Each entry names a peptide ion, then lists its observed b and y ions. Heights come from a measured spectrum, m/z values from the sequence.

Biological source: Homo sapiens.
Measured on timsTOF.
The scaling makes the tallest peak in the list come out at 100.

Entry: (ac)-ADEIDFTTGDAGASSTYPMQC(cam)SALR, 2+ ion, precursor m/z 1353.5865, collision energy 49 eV
- 288.203,49 = y2+
- 446.272,74 = y4+
- 471.209,87 = b4+
- 586.235,87 = b5+
- 606.303,42 = y5+
- 733.304,43 = b6+
- 734.361,64 = y6+
- 834.352,100 = b7+
- 935.399,30 = b8+
- 962.455,95 = y8+
- 1107.448,38 = b10+
- 1125.518,39 = y9+
- 1178.485,45 = b11+
- 1226.566,40 = y10+
- 1235.506,34 = b12+
- 1306.543,31 = b13+
- 1313.598,48 = y11+
- 1393.575,42 = b14+
- 1400.630,56 = y12+
- 1528.688,34 = y14+
- 1581.655,50 = b16+

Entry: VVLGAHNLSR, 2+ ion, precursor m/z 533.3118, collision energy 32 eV
- 262.151,13 = y2+
- 312.228,3 = b3+
- 369.250,5 = b4+
- 375.235,8 = y3+
- 440.287,7 = b5+
- 489.278,30 = y4+
- 577.346,4 = b6+
- 626.337,31 = y5+
- 691.389,4 = b7+
- 697.374,29 = y6+
- 754.395,88 = y7+
- 804.473,8 = b8+
- 867.480,100 = y8+
- 891.505,3 = b9+
- 966.548,7 = y9+

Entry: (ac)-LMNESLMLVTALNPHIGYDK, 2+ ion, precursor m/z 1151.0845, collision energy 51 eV
- 401.185,56 = b3+
- 482.225,57 = y4+
- 530.228,34 = b4+
- 595.309,52 = y5+
- 617.260,65 = b5+
- 730.344,52 = b6+
- 732.367,62 = y6+
- 829.420,34 = y7+
- 861.384,84 = b7+
- 943.463,100 = y8+
- 974.469,49 = b8+
- 1056.547,63 = y9+
- 1073.537,39 = b9+
- 1127.584,48 = y10+
- 1228.632,79 = y11+
- 1327.700,21 = y12+
- 1440.785,69 = y13+

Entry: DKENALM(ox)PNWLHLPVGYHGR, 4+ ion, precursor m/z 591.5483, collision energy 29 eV
- 336.172,81 = b6++
- 373.172,36 = b3+
- 393.206,71 = y7++
- 409.689,76 = b7++
- 449.748,51 = y8++
- 487.215,37 = b4+
- 518.278,100 = y9++
- 532.263,34 = y4+
- 558.252,67 = b5+
- 574.820,67 = y10++
- 589.284,62 = y5+
- 667.859,46 = y11++
- 671.336,24 = b6+
- 688.353,37 = y6+
- 724.881,57 = y12++
- 733.348,37 = b12++
- 773.407,65 = y13++
- 785.405,27 = y7+
- 789.890,39 = b13++
- 818.371,33 = b7+
- 838.417,60 = b14++
- 846.925,38 = y14++
- 898.489,20 = y8+
- 916.462,85 = b16++
- 938.986,47 = y16++
- 1029.467,28 = b9+
- 1035.548,33 = y9+

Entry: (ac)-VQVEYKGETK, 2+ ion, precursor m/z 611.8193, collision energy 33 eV
- 248.160,100 = y2+
- 270.145,39 = b2+
- 369.213,29 = b3+
- 377.203,68 = y3+
- 434.225,75 = y4+
- 562.320,35 = y5+
- 661.319,47 = b5+
- 725.383,28 = y6+
- 846.436,20 = b7+
- 854.425,35 = y7+
- 953.494,75 = y8+
- 975.478,41 = b8+
- 1076.526,36 = b9+
- 1081.552,28 = y9+

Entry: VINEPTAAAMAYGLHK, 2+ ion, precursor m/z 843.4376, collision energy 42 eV
- 327.203,100 = b3+
- 454.277,28 = y4+
- 456.245,52 = b4+
- 654.346,22 = b6+
- 688.378,20 = y6+
- 725.383,15 = b7+
- 796.420,9 = b8+
- 819.418,14 = y7+
- 867.457,40 = b9+
- 890.455,18 = y8+
- 961.492,23 = y9+
- 998.498,8 = b10+
- 1032.530,14 = y10+
- 1069.535,31 = b11+
- 1133.577,13 = y11+
- 1230.630,30 = y12+
- 1232.598,18 = b12+
- 1359.673,18 = y13+
- 1473.715,18 = y14+

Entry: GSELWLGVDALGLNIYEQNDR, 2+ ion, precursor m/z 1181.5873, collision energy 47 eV
- 387.187,31 = b4+
- 404.189,32 = y3+
- 532.247,19 = y4+
- 573.267,27 = b5+
- 661.290,39 = y5+
- 686.351,100 = b6+
- 743.372,31 = b7+
- 824.353,29 = y6+
- 842.441,33 = b8+
- 937.437,21 = y7+
- 1028.505,43 = b10+
- 1051.480,31 = y8+
- 1141.589,43 = b11+
- 1164.564,24 = y9+
- 1221.586,38 = y10+
- 1311.694,29 = b13+
- 1334.670,18 = y11+
- 1405.707,26 = y12+
- 1520.734,61 = y13+
- 1538.821,21 = b15+
- 1676.824,21 = y15+

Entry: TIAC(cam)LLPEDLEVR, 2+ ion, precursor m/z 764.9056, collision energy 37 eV
- 274.187,16 = y2+
- 286.176,17 = b3+
- 403.230,7 = y3+
- 446.207,9 = b4+
- 516.314,4 = y4+
- 559.291,18 = b5+
- 631.341,6 = y5+
- 672.375,5 = b6+
- 760.384,4 = y6+
- 857.436,100 = y7+
- 898.470,4 = b8+
- 970.520,35 = y8+
- 1083.604,7 = y9+
- 1126.581,8 = b10+
- 1243.635,10 = y10+
- 1255.624,2 = b11+
- 1314.672,4 = y11+

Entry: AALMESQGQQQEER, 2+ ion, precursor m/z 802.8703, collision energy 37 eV
- 256.166,28 = b3+
- 304.162,10 = y2+
- 387.206,32 = b4+
- 433.204,26 = y3+
- 516.249,44 = b5+
- 561.263,28 = y4+
- 603.281,20 = b6+
- 689.321,64 = y5+
- 731.339,20 = b7+
- 788.361,8 = b8+
- 817.380,51 = y6+
- 874.401,100 = y7+
- 916.419,10 = b9+
- 1002.460,30 = y8+
- 1044.478,17 = b10+
- 1089.492,63 = y9+
- 1172.536,6 = b11+
- 1218.535,34 = y10+
- 1301.579,11 = b12+
- 1349.575,16 = y11+
- 1430.622,6 = b13+
- 1462.659,14 = y12+

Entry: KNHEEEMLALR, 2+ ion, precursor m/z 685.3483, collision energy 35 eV
- 243.145,78 = b2+
- 472.324,75 = y4+
- 509.247,35 = b4+
- 603.365,57 = y5+
- 638.289,59 = b5+
- 732.407,34 = y6+
- 861.450,100 = y7+
- 990.492,56 = y8+
- 1011.456,26 = b8+
- 1082.494,23 = b9+
- 1127.551,37 = y9+
- 1241.594,32 = y10+

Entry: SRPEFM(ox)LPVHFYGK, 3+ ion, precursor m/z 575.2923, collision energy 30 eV
- 367.198,12 = y3+
- 382.673,38 = b6++
- 424.227,100 = y7++
- 439.215,78 = b7++
- 470.236,29 = b4+
- 480.769,46 = y8++
- 487.742,45 = b8++
- 514.266,37 = y4+
- 554.286,73 = y9++
- 605.805,63 = b10++
- 617.304,32 = b5+
- 651.325,53 = y5+
- 679.340,32 = b11++
- 692.342,43 = y11++
- 740.868,73 = y12++
- 750.393,46 = y6+
- 760.871,50 = b12++
- 764.340,51 = b6+
- 789.382,31 = b13++
- 847.446,56 = y7+
- 877.424,39 = b7+
- 960.530,15 = y8+
- 974.476,22 = b8+
- 1073.545,19 = b9+
- 1107.566,24 = y9+

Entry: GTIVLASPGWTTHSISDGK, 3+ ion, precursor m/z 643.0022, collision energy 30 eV
- 204.134,30 = y2+
- 272.160,48 = b3+
- 371.229,57 = b4+
- 406.193,46 = y4+
- 473.235,52 = y9++
- 484.313,43 = b5+
- 519.277,47 = y5+
- 555.350,46 = b6+
- 566.275,51 = y10++
- 594.786,44 = y11++
- 606.309,27 = y6+
- 642.382,38 = b7+
- 643.312,100 = y12++
- 686.828,51 = y13++
- 722.347,55 = y14++
- 743.368,50 = y7+
- 761.407,44 = b15++
- 778.889,41 = y15++
- 828.423,23 = y16++
- 844.416,43 = y8+
- 945.464,40 = y9+
- 1131.543,11 = y10+
- 1188.564,61 = y11+
- 1285.617,27 = y12+
- 1372.649,20 = y13+
- 1443.686,20 = y14+

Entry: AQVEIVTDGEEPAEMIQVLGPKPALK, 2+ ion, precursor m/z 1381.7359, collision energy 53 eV
- 428.287,100 = y4+
- 541.298,39 = b5+
- 640.366,80 = b6+
- 710.456,54 = y7+
- 922.608,19 = y9+
- 1494.871,54 = y14+